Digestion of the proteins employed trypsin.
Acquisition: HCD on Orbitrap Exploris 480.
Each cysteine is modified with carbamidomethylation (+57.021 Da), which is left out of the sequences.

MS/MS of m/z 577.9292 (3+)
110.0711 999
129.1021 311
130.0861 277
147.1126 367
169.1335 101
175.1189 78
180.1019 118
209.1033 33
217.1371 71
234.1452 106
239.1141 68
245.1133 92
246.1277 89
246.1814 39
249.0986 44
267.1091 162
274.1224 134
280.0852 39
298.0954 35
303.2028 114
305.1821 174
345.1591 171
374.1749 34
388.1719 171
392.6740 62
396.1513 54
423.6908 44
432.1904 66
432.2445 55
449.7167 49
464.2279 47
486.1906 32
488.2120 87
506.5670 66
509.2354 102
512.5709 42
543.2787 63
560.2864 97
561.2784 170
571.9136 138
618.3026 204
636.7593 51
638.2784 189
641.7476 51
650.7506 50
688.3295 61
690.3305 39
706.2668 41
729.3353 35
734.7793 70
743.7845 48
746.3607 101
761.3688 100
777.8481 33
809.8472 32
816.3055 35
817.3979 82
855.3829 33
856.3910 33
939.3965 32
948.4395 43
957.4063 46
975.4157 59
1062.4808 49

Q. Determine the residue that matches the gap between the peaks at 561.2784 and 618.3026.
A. With a residue mass of 57.0215, glycine (G) matches the gap of 57.0242.

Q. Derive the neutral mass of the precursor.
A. 1730.766 Da, where the mass equals 3 times (m/z − 1.00728).

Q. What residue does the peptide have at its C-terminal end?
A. R (arginine).

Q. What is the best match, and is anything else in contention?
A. IM(+15.99)NGTHNMAQGPAMSR, probability 99%

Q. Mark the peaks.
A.
y1+: 175.12
y4+: 464.23
y5+: 561.28
y6+: 618.30
y7+: 746.36
y8+: 817.40
y9+: 948.44
y10+: 1062.48
y15++: 809.85
b4+: 432.19
b7++: 392.67
y7-NH3+: 729.34
y15-CH4SO++: 777.85
Imm-H: 110.07

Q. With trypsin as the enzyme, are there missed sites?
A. The peptide contains none.

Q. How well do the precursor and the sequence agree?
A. m/z calculated: 577.9290. Resulting error: +0.4 ppm.

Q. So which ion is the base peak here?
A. At m/z 110.0711 the ion is Imm-H, which denotes the immonium ion of histidine.

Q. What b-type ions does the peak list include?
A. b4 and b7.